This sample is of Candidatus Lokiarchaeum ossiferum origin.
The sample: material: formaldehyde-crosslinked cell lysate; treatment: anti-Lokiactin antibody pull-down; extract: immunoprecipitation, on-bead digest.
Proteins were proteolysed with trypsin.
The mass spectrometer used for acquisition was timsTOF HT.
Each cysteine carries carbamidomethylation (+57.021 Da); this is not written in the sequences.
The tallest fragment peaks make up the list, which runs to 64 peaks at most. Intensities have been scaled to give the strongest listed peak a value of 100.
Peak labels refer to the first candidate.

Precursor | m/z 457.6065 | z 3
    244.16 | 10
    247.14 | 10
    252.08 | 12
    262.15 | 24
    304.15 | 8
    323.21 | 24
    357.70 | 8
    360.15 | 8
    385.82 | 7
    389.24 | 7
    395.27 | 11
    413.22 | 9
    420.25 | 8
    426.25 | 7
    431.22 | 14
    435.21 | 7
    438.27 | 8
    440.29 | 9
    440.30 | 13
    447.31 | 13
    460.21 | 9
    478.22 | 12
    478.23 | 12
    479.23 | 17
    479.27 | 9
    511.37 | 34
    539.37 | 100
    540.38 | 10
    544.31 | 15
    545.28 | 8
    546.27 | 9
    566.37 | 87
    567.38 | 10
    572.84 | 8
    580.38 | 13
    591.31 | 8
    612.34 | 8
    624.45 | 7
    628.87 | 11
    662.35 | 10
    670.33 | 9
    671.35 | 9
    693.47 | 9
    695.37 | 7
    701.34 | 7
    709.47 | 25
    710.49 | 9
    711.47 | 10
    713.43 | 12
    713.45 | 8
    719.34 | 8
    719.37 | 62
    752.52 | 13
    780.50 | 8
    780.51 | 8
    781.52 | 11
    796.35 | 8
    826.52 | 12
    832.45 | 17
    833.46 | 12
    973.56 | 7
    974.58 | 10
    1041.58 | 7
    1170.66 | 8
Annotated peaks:
ion	m/z
y2	262.15
y3-NH3	360.15
b4	440.29
y4-H2O	460.21
y4	478.23
b5	539.37
y5	591.31
y6	662.35
b7	709.47
y7	719.37
b8	780.51
y8	832.45
Leading candidate: RGIIVIGALTN[+0.9840]SR (confidence 98%)
Modifications: deamidation on N11
Formula: C59H107N19O18
Intensity explained: 32%
Bond coverage: 7 of 12
Source protein: DRTGG domain-containing protein (NEF87_001704, A0ABY6HSH7)
Protein positions: 197-209
Protein's organism: Candidatus Lokiarchaeum
Observed mass: 1369.798 Da
Residues whose order the peaks leave open: R1-I4, T10-N11, S12-R13